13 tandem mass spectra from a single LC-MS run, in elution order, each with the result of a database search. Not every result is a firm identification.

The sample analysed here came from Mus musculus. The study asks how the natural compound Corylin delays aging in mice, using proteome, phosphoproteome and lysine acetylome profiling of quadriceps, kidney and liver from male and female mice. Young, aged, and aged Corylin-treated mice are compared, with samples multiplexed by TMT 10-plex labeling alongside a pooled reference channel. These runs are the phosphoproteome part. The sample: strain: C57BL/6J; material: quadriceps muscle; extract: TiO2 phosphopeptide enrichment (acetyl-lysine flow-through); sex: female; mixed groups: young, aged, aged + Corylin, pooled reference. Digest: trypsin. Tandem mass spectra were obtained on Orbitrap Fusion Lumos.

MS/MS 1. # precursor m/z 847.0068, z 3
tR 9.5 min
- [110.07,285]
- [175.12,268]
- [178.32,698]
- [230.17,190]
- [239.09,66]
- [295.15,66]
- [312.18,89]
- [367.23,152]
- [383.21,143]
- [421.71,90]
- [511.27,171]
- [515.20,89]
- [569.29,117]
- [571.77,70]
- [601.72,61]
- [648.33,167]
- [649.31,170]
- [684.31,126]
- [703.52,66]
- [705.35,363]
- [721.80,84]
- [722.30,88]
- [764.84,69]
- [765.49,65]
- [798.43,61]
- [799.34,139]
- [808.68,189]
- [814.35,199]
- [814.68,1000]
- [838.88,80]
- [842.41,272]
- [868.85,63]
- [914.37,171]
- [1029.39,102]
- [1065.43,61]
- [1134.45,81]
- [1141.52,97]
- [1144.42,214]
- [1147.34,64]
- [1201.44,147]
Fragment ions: 175.12 = y1+; 312.18 = y2+; 383.21 = y3+; 511.27 = y4+; 648.33 = y5+; 705.35 = y6+; 842.41 = y7+; 421.71 = y7++; 367.23 = b1+; 569.29 = b3+; 684.31 = b4+; 799.34 = b5+; 914.37 = b6+; 1029.39 = b7+; 515.20 = b7++; 1144.42 = b8+; 1201.44 = b9+; 295.15 = y2-NH3+; 1141.52 = y10-H3PO4+; 649.31 = y12-H3PO4++; 868.85 = b14-H3PO4++; 1065.43 = b18-H3PO4++; 814.35 = precursor-H3PO4+++; 110.07 = H immonium; 230.17 = cleaved tag
Top candidate: (+229.16)-HSDDDDDDGVS(+79.97)TEHGHQAHR
Posterior probability: 0.65
Runners-up: (+229.16)-HSDDDDDDGVST(+79.97)EHGHQAHR (confidence 0.35)

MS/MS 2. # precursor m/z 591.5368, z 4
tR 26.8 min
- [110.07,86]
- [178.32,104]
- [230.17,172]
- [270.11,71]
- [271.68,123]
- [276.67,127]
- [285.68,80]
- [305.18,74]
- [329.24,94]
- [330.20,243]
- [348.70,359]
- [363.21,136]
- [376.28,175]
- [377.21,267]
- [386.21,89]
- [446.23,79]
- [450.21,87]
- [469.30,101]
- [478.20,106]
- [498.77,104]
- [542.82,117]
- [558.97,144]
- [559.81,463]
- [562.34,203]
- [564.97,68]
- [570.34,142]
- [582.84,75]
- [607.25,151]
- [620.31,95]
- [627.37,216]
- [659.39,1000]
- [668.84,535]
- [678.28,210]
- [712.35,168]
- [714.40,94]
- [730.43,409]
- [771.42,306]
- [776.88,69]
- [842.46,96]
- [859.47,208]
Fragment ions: 376.28 = y1+; 562.34 = y3+; 659.39 = y4+; 330.20 = y4++; 730.43 = y5+; 859.47 = y6+; 498.77 = y7++; 620.31 = y10++; 668.84 = y11++; 446.23 = y11+++; 712.35 = y12++; 329.24 = b1+; 469.30 = b3-H2O+; 570.34 = b4-H3PO4+; 627.37 = b5-H3PO4+; 714.40 = b6-H3PO4+; 771.42 = b7-H3PO4+; 842.46 = b8-H3PO4+; 270.11 = int PGD; 478.20 = int PGDAH; 607.25 = int PGDAHQ(+0.98); 110.07 = H immonium; 230.17 = cleaved tag
Top candidate: (+229.16)-VAST(+79.97)GSGASPGDAHQ(+0.98)APGEK(+229.16)
Posterior probability: 0.90

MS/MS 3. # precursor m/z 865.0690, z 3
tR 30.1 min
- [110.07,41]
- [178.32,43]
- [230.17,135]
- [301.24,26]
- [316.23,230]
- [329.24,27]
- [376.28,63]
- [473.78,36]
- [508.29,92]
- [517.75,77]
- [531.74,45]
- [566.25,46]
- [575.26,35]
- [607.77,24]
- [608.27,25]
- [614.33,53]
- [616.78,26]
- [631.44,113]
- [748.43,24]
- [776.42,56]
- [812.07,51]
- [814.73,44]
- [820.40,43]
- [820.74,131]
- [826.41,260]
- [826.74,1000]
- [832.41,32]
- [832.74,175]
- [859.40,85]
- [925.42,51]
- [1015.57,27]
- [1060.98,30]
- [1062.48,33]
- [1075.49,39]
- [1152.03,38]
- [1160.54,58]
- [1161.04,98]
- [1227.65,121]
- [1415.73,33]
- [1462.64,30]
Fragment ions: 376.28 = y1+; 631.44 = y3+; 316.23 = y3++; 832.41 = y9++; 230.17 = cleaved tag
Top candidate: (+229.16)-NS(+79.97)AEAFK(+229.16)C(+45.99)MMC(+45.99)DVRK(+229.16) picked at isotope +1
Posterior probability: 0.35

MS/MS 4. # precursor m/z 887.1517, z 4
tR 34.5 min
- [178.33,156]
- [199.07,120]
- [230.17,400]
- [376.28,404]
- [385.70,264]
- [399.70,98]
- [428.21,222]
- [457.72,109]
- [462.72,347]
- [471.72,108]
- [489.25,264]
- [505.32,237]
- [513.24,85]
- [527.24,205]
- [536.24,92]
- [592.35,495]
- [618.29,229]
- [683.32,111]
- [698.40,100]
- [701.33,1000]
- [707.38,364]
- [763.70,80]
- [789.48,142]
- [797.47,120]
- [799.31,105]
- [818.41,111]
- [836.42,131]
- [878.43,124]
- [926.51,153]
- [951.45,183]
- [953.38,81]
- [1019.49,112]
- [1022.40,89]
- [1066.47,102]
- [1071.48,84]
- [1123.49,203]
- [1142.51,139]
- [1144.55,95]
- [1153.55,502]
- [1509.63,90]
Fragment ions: 376.28 = y1+; 505.32 = y2+; 592.35 = y3+; 707.38 = y4+; 836.42 = y5+; 951.45 = y6+; 1066.47 = y7+; 1123.49 = y8+; 1509.63 = y11+; 1153.55 = y17++; 489.25 = b3+; 618.29 = b4+; 799.31 = b5+; 953.38 = b7+; 818.41 = y5-H2O+; 1144.55 = y17-H2O++; 701.33 = b5-H3PO4+; 1022.40 = b8-H2O+; 1071.48 = b9-H3PO4+; 1142.51 = b10-H3PO4+; 698.40 = int PGDK(+229.16)A; 797.47 = int PGDK(+229.16)AV; 230.17 = cleaved tag
Top candidate: (+229.16)-SGDET(+79.97)PGSEAPGDK(+229.16)AVEEQGDDQ(+0.98)DSEK(+229.16)
Posterior probability: 0.90

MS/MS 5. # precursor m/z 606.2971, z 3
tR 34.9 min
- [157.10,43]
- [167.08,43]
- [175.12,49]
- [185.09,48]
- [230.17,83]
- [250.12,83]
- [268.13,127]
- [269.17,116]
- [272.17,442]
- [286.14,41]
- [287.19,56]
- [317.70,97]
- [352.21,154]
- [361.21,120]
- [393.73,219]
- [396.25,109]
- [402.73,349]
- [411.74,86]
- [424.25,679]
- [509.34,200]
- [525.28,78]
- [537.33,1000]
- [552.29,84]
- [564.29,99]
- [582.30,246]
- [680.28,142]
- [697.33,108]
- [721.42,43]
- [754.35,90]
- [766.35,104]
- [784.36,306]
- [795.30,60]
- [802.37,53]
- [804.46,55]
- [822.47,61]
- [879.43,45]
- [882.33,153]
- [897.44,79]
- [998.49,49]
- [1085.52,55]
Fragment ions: 175.12 = y1+; 272.17 = y2+; 680.28 = y6+; 795.30 = y7+; 882.33 = y8+; 697.33 = y13++; 287.19 = b1+; 424.25 = b2+; 537.33 = b3+; 269.17 = b3++; 317.70 = b4++; 721.42 = b5+; 361.21 = b5++; 822.47 = b6+; 411.74 = b6++; 525.28 = y5-H3PO4+; 582.30 = y6-H3PO4+; 784.36 = y8-H3PO4+; 897.44 = y9-H3PO4+; 998.49 = y10-H3PO4+; 1085.52 = y11-H3PO4+; 352.21 = b5-H2O++; 804.46 = b6-H2O+; 402.73 = b6-H2O++; 396.25 = a2+; 509.34 = a3+; 157.10 = int PS-CO; 167.08 = int PS-H2O; 185.09 = int PS; 268.13 = int PST-H2O; 286.14 = int PST; 230.17 = cleaved tag
Top candidate: (+229.16)-GHLPSTLSDGPSS(+79.97)PR
Posterior probability: 0.90
Runners-up: (+229.16)-GHLPSTLSDGPS(+79.97)SPR (confidence 0.05)

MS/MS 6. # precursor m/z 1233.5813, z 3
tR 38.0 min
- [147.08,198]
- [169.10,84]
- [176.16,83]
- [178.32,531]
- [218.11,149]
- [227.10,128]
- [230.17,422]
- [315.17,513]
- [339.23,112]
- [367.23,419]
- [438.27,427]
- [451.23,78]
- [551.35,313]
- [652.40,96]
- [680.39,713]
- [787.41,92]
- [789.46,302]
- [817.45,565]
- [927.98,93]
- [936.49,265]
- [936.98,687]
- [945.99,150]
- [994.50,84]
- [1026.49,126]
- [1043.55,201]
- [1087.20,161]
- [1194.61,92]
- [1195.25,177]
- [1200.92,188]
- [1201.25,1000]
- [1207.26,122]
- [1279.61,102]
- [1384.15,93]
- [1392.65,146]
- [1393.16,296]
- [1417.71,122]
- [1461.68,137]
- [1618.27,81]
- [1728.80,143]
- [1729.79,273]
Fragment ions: 147.08 = y1+; 218.11 = y2+; 315.17 = y3+; 1194.61 = y11+; 945.99 = y18++; 367.23 = b1+; 438.27 = b2+; 551.35 = b3+; 680.39 = b4+; 817.45 = b5+; 1043.55 = b7+; 1417.71 = y14-H2O+; 787.41 = y15-H2O++; 936.98 = y18-H2O++; 994.50 = y19-NH3++; 339.23 = a1+; 652.40 = a4+; 789.46 = a5+; 169.10 = int PA; 227.10 = int PE; 451.23 = int ALEH; 230.17 = cleaved tag
Top candidate: (+229.16)-HALEHPEPES(+79.97)EQNGLERPGSGRETPQ(+0.98)PIPAQ picked at isotope +1
Posterior probability: 0.35
Runners-up: (+229.16)-HALEHPEPES(+79.97)EQN(+0.98)GLERPGSGRETPQPIPAQ picked at isotope +1 (confidence 0.35); (+229.16)-HALEHPEPESEQNGLERPGSGRET(+79.97)PQPIPAQ picked at isotope +2 (confidence 0.10)

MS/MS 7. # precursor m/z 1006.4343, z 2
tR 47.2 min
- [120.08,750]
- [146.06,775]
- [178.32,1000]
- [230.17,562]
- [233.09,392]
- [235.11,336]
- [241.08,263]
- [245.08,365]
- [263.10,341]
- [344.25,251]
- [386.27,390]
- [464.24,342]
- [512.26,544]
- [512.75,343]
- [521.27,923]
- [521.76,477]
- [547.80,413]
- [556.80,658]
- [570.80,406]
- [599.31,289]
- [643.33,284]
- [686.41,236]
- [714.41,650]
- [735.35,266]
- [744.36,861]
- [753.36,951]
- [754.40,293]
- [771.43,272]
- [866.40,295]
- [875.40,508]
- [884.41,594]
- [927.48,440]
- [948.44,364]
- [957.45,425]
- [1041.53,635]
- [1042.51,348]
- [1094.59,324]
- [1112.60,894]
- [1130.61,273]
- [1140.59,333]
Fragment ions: 386.27 = b1+; 714.41 = b5+; 771.43 = b6+; 245.08 = y2-NH3+; 754.40 = b6-NH3+; 927.48 = b8-H3PO4+; 464.24 = b8-H3PO4++; 1041.53 = b9-H3PO4+; 521.27 = b9-H3PO4++; 1140.59 = b10-H3PO4+; 570.80 = b10-H3PO4++; 753.36 = b13-H3PO4++; 884.41 = b15-H3PO4++; 686.41 = a5+; 957.45 = precursor-H3PO4++; 235.11 = int FS; 263.10 = int FD; 120.08 = F immonium; 230.17 = cleaved tag
Top candidate: (+229.16)-RAGAEGSS(+79.97)NVFSMFDQ
Posterior probability: 0.45
Runners-up: (+229.16)-RAGAEGS(+79.97)SNVFSMFDQ (confidence 0.30)

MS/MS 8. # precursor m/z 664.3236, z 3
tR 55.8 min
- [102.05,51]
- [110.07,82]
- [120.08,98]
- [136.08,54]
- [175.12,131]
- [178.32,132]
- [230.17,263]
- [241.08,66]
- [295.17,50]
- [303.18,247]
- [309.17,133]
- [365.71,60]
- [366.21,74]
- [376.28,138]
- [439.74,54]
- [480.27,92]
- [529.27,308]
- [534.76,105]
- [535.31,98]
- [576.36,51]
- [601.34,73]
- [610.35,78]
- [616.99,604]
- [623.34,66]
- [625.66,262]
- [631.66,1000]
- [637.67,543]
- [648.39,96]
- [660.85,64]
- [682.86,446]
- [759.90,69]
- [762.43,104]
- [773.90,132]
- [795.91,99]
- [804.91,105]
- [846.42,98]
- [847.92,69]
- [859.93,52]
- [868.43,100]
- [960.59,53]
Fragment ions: 175.12 = y1+; 303.18 = y2+; 529.27 = y4+; 535.31 = b3+; 648.39 = b4+; 762.43 = b5+; 682.86 = b10-H3PO4++; 795.91 = b12-H3PO4++; 631.66 = precursor-H3PO4+++; 102.05 = E immonium; 120.08 = F immonium; 230.17 = cleaved tag
Top candidate: (+229.16)-FSALNFRETS(+79.97)PEQR
Posterior probability: 0.85

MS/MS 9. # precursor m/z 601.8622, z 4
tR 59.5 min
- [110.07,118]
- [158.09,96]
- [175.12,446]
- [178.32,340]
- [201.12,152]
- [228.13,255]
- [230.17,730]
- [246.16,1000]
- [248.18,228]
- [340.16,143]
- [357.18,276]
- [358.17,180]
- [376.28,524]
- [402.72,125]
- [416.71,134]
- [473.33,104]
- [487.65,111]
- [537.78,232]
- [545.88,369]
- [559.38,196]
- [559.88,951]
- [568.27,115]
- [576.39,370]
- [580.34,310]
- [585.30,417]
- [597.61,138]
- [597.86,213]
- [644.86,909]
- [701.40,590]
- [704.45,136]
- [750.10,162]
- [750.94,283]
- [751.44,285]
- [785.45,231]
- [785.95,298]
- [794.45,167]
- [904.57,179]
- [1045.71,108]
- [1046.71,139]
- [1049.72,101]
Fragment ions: 376.28 = y1+; 576.39 = y2+; 704.45 = y3+; 904.57 = y5+; 580.34 = b6++; 644.86 = b7++; 701.40 = b8++; 750.94 = b9++; 794.45 = b10++; 785.45 = b10-H2O++; 597.61 = precursor-NH3++++; 230.17 = cleaved tag; 597.86 = precursor-NH3++++ iso1; 751.44 = b9++ iso1; 785.95 = b10-H2O++ iso1
Top candidate: (+229.16)-SK(+229.16)QLEDELVSLQK(+72.02)K(+229.16)
Posterior probability: 0.75

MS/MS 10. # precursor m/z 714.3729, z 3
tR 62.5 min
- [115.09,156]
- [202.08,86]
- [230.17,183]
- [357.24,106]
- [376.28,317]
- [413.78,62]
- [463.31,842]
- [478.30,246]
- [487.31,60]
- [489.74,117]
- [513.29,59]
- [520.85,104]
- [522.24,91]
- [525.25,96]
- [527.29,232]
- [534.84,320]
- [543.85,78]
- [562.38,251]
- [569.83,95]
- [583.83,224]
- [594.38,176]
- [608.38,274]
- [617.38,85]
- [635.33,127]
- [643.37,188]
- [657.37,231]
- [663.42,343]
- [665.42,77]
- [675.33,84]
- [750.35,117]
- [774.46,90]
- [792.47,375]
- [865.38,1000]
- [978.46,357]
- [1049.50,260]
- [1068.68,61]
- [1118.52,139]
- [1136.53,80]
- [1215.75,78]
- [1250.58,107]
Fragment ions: 376.28 = y1+; 463.31 = y2+; 562.38 = y3+; 663.42 = y4+; 792.47 = y5+; 522.24 = b2+; 635.33 = b3+; 750.35 = b4+; 865.38 = b5+; 978.46 = b6+; 1049.50 = b7+; 1136.53 = b8+; 1250.58 = b9+; 774.46 = y5-H2O+; 1118.52 = b8-H2O+; 202.08 = int SN; 230.17 = cleaved tag
Top candidate: (+229.16)-M(+31.99)EIDDLASNVETVSK(+229.16)
Posterior probability: 0.90

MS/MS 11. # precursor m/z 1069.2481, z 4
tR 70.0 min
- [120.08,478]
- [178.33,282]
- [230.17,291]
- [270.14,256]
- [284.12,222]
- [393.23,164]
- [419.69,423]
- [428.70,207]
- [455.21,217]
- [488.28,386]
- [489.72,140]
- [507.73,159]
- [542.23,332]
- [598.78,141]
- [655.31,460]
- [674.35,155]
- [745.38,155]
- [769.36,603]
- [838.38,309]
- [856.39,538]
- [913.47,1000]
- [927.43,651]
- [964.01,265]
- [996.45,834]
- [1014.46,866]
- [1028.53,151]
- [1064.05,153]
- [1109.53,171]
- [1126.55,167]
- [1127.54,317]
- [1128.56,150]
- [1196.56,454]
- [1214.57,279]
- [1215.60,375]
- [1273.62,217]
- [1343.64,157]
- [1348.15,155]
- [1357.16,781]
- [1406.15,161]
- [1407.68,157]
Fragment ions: 488.28 = y4+; 674.35 = y6+; 745.38 = y7+; 913.47 = y9+; 1406.15 = y26++; 393.23 = b1+; 542.23 = b2+; 655.31 = b3+; 769.36 = b4+; 856.39 = b5+; 927.43 = b6+; 1014.46 = b7+; 1127.54 = b8+; 1214.57 = b9+; 1126.55 = y12-H3PO4+; 964.01 = y18-H3PO4++; 1028.53 = y19-H3PO4++; 1064.05 = y20-H3PO4++; 1128.56 = y21-H3PO4++; 1215.60 = y23-H3PO4++; 1357.16 = y26-H3PO4++; 1407.68 = y27-H3PO4++; 838.38 = b5-H2O+; 996.45 = b7-H2O+; 1109.53 = b8-H2O+; 1196.56 = b9-H2O+; 1343.64 = b10-H2O+; 270.14 = int TPA; 284.12 = int PAD; 120.08 = F immonium; 230.17 = cleaved tag
Top candidate: (+229.16)-YC(+45.99)INSASLSFTPADSSEAEGSGIK(+229.16)ESGS(+79.97)PAAADRAEL picked at isotope +1
Posterior probability: 0.80
Runners-up: (+229.16)-YC(+45.99)INSASLSFTPADSSEAEGSGIK(+229.16)ES(+79.97)GSPAAADRAEL picked at isotope +1 (confidence 0.10); (+229.16)-YC(+45.99)INSASLSFTPADSSEAEGS(+79.97)GIK(+229.16)ESGSPAAADRAEL picked at isotope +1 (confidence 0.05)

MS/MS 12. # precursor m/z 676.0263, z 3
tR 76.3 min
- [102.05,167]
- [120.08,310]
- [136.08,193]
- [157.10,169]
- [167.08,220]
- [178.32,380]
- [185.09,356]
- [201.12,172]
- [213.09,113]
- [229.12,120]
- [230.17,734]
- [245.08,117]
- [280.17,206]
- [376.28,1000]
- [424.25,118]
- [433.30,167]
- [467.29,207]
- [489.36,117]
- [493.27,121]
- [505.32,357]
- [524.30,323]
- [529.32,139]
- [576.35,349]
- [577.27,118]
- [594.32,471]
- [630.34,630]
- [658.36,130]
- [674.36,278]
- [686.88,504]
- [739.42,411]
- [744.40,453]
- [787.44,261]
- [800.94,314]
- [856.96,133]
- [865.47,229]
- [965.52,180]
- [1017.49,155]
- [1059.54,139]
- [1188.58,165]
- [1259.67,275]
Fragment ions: 280.17 = y5++; 674.36 = y6+; 787.44 = y7+; 529.32 = b5++; 230.17 = cleaved tag
Top candidate: (+229.16)-NDIQK(+229.16)T(+79.97)LDDIVGR picked at isotope +1
Posterior probability: 0.25
Runners-up: (+229.16)-N(+0.98)DIQK(+229.16)T(+79.97)LDDIVGR (confidence 0.05)

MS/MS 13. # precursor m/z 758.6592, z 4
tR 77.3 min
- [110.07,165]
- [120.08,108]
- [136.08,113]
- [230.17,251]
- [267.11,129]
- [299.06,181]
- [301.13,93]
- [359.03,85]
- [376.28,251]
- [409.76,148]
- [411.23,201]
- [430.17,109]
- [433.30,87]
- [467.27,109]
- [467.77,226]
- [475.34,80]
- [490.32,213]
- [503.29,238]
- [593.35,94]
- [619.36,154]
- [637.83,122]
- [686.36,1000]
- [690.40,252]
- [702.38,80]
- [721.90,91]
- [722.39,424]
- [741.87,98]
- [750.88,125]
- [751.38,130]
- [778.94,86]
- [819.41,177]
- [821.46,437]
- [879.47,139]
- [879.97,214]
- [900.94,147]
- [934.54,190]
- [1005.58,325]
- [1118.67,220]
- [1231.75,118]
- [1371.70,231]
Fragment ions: 409.76 = y5++; 467.27 = y6++; 637.83 = y9++; 1371.70 = y10+; 686.36 = y10++; 750.88 = y11++; 819.41 = y12++; 900.94 = y13++; 593.35 = b2+; 722.39 = b3+; 821.46 = b4+; 411.23 = b4++; 934.54 = b5+; 467.77 = b5++; 1005.58 = b6+; 503.29 = b6++; 1118.67 = b7+; 1231.75 = b8+; 741.87 = y11-H2O++; 267.11 = int HE; 301.13 = int YH; 430.17 = int YHE; 110.07 = H immonium; 136.08 = Y immonium; 230.17 = cleaved tag; 751.38 = y11++ iso1
Top candidate: (+229.16)-K(+72.02)YEVLALLYHEPPEDDK(+229.16)ASQR
Posterior probability: 0.75